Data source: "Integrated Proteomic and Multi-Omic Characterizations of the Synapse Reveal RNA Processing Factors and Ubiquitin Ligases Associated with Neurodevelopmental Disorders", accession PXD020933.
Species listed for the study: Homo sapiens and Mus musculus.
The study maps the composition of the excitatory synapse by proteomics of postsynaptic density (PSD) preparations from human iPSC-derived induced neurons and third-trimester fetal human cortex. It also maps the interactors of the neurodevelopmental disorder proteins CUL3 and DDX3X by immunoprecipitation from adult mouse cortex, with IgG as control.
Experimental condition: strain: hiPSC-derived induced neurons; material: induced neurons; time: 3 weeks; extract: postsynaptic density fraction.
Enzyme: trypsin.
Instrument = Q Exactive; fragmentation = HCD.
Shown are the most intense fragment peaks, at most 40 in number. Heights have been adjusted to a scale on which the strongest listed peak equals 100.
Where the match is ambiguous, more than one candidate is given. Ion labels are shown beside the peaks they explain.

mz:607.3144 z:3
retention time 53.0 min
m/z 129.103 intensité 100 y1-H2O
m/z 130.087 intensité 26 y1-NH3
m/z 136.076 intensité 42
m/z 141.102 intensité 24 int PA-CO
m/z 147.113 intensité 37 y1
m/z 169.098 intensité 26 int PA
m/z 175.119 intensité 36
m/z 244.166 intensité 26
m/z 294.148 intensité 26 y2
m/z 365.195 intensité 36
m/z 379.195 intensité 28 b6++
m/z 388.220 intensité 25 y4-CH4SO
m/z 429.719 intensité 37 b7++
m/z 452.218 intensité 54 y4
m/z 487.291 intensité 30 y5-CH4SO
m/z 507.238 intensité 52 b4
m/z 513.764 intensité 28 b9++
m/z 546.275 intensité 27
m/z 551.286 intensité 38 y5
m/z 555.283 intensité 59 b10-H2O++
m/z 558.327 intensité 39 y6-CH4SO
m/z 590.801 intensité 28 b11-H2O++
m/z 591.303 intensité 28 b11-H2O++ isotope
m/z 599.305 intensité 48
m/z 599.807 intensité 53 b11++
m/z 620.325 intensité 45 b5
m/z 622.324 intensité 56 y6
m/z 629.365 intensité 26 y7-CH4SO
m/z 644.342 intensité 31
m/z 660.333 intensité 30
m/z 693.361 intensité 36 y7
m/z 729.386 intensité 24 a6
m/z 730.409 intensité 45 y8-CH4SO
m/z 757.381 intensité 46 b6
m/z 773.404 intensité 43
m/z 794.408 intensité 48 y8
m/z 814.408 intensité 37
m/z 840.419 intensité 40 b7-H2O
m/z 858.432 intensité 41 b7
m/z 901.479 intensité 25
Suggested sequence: C(pyrocam)IIHLHTPATAAVSAM(ox)K
Est. probability: 0.70
Also possible: something else, probability 0.30
Measured neutral mass: 1818.921 Da